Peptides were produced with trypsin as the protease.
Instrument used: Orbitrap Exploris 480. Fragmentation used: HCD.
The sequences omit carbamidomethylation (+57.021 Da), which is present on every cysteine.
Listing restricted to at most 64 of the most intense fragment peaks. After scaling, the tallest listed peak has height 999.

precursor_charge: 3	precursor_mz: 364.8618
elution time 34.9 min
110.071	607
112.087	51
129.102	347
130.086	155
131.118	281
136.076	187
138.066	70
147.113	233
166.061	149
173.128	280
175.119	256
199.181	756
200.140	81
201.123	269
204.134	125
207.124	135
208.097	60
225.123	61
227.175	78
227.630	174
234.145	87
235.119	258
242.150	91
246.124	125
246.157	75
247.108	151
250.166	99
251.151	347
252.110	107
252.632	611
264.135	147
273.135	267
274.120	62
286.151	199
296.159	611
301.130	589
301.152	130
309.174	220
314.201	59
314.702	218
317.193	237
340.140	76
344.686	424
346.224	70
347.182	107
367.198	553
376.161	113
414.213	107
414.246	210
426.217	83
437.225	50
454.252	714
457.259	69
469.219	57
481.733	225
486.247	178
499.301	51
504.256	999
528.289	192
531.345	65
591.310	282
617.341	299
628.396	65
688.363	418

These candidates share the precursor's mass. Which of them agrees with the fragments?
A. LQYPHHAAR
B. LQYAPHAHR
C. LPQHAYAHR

Option: A; peptide: LQYPHHAAR.

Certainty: confident, 99%
Annotated peaks: immonium H (110.071), immonium R-NH3 (112.087), immonium Y (136.076), y1 (175.119), b2-NH3 (225.123), y4 2+ (227.630), b2 (242.150), y2 (246.157), y5 2+ (296.159), y3 (317.193), y6 2+ (344.686), y7 2+ (426.217), y4-NH3 (437.225), y4 (454.252), y8-NH3 2+ (481.733), y5 (591.310), y6 (688.363)